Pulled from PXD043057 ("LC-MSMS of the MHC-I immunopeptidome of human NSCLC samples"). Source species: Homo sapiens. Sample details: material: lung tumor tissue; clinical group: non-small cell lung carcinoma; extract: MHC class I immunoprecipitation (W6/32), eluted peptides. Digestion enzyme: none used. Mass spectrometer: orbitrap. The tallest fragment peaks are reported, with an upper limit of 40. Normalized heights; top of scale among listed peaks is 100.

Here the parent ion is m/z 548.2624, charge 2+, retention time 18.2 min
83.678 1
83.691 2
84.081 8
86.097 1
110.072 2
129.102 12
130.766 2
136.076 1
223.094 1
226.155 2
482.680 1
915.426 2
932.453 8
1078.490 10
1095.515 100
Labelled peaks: 136.076 (immonium Y), 1095.515 (prec)
First choice: REQSAREGY
How sure: 0.60
Observed mass: 1094.510 Da